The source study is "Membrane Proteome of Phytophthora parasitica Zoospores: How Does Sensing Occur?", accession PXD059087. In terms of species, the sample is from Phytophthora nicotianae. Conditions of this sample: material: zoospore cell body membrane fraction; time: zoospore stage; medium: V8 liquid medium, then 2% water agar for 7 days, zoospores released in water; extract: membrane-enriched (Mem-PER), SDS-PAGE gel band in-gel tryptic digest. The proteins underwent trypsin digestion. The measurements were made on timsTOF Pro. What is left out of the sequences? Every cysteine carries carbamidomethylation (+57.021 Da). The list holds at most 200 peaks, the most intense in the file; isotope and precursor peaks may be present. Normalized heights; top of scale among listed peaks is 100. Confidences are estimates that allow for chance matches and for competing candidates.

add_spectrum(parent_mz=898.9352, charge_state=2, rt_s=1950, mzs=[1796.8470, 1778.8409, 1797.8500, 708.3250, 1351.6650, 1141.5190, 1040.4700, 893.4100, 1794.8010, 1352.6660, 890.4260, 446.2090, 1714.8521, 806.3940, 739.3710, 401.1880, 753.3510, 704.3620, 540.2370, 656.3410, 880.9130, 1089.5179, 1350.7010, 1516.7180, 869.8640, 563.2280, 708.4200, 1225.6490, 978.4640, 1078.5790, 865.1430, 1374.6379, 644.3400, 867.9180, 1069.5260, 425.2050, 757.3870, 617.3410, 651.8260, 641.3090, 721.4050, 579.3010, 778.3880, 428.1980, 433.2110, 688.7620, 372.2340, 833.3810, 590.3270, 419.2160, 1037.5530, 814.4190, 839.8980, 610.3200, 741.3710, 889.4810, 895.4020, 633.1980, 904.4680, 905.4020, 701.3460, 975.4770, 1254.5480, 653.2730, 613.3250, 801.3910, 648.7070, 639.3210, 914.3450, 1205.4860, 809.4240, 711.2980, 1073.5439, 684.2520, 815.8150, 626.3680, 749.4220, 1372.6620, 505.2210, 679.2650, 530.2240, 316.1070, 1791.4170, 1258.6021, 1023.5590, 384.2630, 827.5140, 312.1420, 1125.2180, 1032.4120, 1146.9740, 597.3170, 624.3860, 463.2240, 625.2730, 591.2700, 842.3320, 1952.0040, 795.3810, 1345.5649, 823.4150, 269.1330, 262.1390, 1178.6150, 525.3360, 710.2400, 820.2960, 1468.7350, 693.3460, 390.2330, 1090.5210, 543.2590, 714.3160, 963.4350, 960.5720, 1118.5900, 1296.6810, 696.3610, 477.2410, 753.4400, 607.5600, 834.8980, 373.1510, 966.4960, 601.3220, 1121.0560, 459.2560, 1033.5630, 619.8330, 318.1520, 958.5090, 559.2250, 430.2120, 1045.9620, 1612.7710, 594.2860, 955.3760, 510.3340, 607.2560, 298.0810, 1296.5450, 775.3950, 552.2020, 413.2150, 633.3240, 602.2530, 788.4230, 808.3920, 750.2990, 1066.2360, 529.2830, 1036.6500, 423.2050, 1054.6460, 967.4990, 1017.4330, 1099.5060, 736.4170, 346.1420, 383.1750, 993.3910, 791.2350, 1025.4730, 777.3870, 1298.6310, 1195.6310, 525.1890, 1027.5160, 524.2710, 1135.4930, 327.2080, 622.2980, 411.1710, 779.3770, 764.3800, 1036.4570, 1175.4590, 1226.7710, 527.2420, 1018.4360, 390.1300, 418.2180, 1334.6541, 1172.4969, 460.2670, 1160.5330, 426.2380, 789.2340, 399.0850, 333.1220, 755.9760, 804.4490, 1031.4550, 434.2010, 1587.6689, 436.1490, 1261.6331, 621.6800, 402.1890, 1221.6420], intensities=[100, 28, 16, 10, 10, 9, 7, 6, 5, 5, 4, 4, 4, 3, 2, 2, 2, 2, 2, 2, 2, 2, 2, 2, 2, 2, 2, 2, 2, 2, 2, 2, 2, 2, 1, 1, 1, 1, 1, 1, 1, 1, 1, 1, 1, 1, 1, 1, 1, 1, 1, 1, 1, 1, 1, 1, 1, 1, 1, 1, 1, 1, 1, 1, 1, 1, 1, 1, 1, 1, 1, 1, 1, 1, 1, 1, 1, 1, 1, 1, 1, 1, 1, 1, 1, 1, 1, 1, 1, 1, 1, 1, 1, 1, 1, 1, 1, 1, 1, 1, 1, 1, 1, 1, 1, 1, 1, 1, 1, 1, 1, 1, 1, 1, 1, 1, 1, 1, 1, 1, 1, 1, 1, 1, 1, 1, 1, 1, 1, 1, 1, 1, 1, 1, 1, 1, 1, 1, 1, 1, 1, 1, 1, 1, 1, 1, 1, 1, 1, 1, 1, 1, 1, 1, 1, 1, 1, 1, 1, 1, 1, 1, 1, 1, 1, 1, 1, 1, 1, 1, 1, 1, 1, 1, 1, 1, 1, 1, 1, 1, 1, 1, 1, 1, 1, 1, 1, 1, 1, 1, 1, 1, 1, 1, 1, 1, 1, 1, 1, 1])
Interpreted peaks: y2 +DK at 262.1390 | y3 +Y at 425.2050 | y4 +D at 540.2370 | y6 +PA at 708.3250 | y8 +AN at 893.4100 | y9 +F at 1040.4700 | y10 +T at 1141.5190 | y12 +PL at 1351.6650 | y14(2+) +M[Oxidation]L at 806.3940 | y15(2+) +G at 834.8980 | b3 +QGM[Oxidation] at 333.1220 | b4 +L at 446.2090 | b5 +P at 543.2590 | b6 +L at 656.3410 | b7 +T at 757.3870 | b8 +F at 904.4680 | b13 at 1372.6620 | y12-NH3 at 1334.6541 | b4-H2O at 428.1980 | b6-NH3 at 639.3210 | b7-H2O at 739.3710 | precursor-NH3(2+) at 890.4260 | internal-GM[Oxidation]L at 318.1520 | internal-FANP at 430.2120 | internal-PLTFAN at 644.3400 | y12+i at 1352.6660
Peptide call: QGM[Oxidation]LPLTFANPADYDK
Estimated confidence: 99%
Modified residues: oxidation on M3 | Precursor error: +6.0 ppm | Explained intensity: 21% | Cleavages seen: 12 of 15 | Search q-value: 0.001